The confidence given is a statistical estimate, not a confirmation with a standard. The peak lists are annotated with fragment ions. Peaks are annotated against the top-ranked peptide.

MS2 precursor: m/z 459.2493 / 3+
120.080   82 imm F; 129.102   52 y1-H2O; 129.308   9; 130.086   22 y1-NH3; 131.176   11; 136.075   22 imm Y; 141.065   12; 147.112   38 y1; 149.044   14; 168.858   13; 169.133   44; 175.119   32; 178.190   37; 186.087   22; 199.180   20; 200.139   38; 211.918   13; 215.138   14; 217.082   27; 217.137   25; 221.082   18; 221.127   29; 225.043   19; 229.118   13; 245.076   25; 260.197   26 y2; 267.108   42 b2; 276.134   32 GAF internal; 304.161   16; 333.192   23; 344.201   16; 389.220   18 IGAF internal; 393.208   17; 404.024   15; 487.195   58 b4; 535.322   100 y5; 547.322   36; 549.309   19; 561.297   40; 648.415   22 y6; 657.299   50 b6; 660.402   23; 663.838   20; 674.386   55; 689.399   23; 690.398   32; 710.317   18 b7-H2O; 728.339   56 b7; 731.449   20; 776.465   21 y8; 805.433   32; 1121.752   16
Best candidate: HEGYLGAIGAFLK, probability 99%
PTMs: none
Elemental formula: C65H98N16O17
Error: -2.6 ppm
Explained intensity: 44%
Bond coverage: 8 of 12
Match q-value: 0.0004
Residues whose order the peaks leave open: H1-E2, G3-Y4, G9-F11

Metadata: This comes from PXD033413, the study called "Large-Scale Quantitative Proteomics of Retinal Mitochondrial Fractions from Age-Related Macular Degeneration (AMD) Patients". Species: Homo sapiens. Sample details: material: retinal pigment epithelium, organelle-enriched fraction; clinical group: no AMD (Minnesota Grading System stage 1). The proteins underwent trypsin digestion. Spectra were acquired on Orbitrap Fusion Lumos.